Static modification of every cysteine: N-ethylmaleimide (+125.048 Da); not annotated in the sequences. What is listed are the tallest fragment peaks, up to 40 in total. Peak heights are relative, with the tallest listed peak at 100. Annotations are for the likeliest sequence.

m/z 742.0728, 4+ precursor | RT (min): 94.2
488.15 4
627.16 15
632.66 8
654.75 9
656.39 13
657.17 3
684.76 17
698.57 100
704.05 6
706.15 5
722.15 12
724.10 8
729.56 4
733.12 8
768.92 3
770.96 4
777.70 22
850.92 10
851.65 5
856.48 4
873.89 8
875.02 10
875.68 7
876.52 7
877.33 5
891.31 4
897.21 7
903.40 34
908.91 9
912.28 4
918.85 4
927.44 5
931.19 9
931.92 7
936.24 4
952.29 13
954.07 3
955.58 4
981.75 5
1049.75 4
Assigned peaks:
ion	m/z
y21+++	903.40
y11++	684.76
y10++	627.16
y15++	952.29
y17+++	722.15
b23+++	931.19
y14++	908.91
y13++	851.65
y4	488.15
Best hit: TGVPHFYMESDFWDDRDYSEEALR
Confidence: confident
Modified residues: none
Intensity explained: 29%
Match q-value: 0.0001
Neutral mass: 2964.262 Da
Stretches of unproven order: T1-V3, P4-Y7, M8-E9, F12-W13, D15-E20, E21-L23

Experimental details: Digestion was done with trypsin. Fragmentation was carried out by CID, with Orbitrap Fusion Lumos as the instrument. Fragments were measured at unit resolution, so match them within 0.5 m/z.